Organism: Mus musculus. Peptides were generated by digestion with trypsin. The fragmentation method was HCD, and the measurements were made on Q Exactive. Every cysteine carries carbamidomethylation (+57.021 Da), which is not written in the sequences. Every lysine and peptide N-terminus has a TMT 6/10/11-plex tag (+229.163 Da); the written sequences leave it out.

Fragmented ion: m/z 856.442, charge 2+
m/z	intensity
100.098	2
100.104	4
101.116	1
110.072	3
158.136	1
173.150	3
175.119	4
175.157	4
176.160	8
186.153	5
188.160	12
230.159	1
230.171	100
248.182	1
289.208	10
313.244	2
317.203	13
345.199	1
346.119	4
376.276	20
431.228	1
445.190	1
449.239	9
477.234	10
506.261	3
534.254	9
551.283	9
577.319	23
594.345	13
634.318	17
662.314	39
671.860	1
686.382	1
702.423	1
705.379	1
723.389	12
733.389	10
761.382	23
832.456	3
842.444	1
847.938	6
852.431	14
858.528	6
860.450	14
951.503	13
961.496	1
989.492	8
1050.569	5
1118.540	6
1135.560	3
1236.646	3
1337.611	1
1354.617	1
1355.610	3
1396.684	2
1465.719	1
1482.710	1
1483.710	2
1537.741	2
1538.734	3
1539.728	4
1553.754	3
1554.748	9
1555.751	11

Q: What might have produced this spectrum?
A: SCGQVVEEW(+31.99)K
ID confidence: fairly confident, 90%

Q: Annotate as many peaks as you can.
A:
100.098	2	?
100.104	4	?
101.116	1	?
110.072	3	?
158.136	1	?
173.150	3	?
175.119	4	?
175.157	4	?
176.160	8	?
186.153	5	?
188.160	12	?
230.159	1	?
230.171	100	cleaved tag
248.182	1	?
289.208	10	a1
313.244	2	?
317.203	13	b1
345.199	1	?
346.119	4	internal CGQ
376.276	20	y1
431.228	1	?
445.190	1	internal CGQV
449.239	9	a2
477.234	10	b2
506.261	3	a3
534.254	9	b3
551.283	9	?
577.319	23	y2-NH3
594.345	13	y2
634.318	17	a4
662.314	39	b4
671.860	1	?
686.382	1	?
702.423	1	?
705.379	1	y3-H2O
723.389	12	y3
733.389	10	a5
761.382	23	b5
832.456	3	a6
842.444	1	b6-H2O
847.938	6	?
852.431	14	y4
858.528	6	?
860.450	14	b6
951.503	13	y5
961.496	1	a7
989.492	8	b7
1050.569	5	y6
1118.540	6	b8
1135.560	3	?
1236.646	3	?
1337.611	1	?
1354.617	1	?
1355.610	3	?
1396.684	2	?
1465.719	1	?
1482.710	1	?
1483.710	2	?
1537.741	2	?
1538.734	3	?
1539.728	4	?
1553.754	3	?
1554.748	9	?
1555.751	11	?

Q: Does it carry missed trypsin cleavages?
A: No.

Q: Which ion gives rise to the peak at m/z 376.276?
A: m/z 376.276, ion y1, the last residue (K), charge 1+.

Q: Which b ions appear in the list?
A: b1, b2, b3, b4, b5, b6, b7 and b8.